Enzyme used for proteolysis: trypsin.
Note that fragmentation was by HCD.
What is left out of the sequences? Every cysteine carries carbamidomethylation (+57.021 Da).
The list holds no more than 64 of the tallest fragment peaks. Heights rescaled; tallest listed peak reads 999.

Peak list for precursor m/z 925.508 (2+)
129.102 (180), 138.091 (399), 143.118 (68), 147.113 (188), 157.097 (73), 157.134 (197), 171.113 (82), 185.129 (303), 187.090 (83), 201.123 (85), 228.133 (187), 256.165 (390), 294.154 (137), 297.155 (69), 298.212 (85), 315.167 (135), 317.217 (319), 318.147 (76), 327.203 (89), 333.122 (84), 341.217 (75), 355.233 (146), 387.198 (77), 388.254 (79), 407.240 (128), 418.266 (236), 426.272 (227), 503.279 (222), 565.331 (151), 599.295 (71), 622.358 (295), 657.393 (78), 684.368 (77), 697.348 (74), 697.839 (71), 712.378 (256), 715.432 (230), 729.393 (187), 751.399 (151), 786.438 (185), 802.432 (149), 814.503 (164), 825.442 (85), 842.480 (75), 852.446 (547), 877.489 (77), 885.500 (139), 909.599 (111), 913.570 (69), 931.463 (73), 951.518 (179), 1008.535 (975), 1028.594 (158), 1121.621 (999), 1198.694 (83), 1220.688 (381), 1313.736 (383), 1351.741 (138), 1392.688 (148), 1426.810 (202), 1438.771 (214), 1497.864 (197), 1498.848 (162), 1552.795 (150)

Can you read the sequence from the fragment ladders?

Precursor neutral mass is 1849.001 Da (m/z 925.508, charge state 2+).

For the y series, read from the C-terminus and start from water plus a proton (19.018):
y1 147.113: +128.095 = K
y? 317.217: +170.104 = perhaps A + V, or G + L/I (order unknown)
y? 418.266: +101.049 = T
y? 565.331: +147.065 = F
y? 622.358: +57.027 = G
y? 751.399: +129.041 = E
y? 852.446: +101.047 = T
y? 951.518: +99.072 = V
y? 1008.535: +57.017 = G
y? 1121.621: +113.086 = L/I
y? 1220.688: +99.067 = V
y? 1351.741: +131.053 = M
y? 1438.771: +87.030 = S
y? 1552.795: +114.024 = N
The gap from the last y ion to the whole peptide (MH+) is 297.21, which corresponds to a stretch of undetermined residues

The b series goes from the N-terminus, and its starting value is a proton (1.007):
b2 185.129: +184.122 = perhaps A + L/I (order unknown)
b3 298.212: +113.083 = L/I
b? 729.393: +431.181 = a stretch of undetermined residues
b? 842.480: +113.087 = L/I

The steps fix (184.122 Da)LNSMVLGVTEGFT(170.104 Da)K, where a mass stands for residues that they leave open. Each L may be isoleucine.

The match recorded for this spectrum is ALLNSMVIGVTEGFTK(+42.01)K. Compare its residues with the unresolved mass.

AL accounts for the 184.122 gap (calc. 184.121).
K(+42.01) accounts for the 170.104 gap (calc. 170.106).
Calculated mass 1849.002 Da; observed 1849.001 Da.

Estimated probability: 90%
Labelled peaks:
- y10, 1121.62
- y9, 1008.54
- y7, 852.45
- y11, 1220.69
- y2, 317.22
- b2, 185.13
- y5, 622.36
- b7-NH3, 712.38
- y3, 418.27
- y13, 1438.77
- a2, 157.13
- y1, 147.11
- b7, 729.39
- LN internal, 228.13
- y1-H2O, 129.10
- y8, 951.52
- y6, 751.40
- y4, 565.33
- y14, 1552.80
- y12, 1351.74
- LNS internal, 315.17
- VT internal, 201.12
- b3, 298.21
- NSM internal, 333.12
- IG internal, 171.11
- SMV internal, 318.15
- b8, 842.48
- LLN internal, 341.22
- GV internal, 157.10
- LNS-H2O internal, 297.16
- imm K(ac), 143.12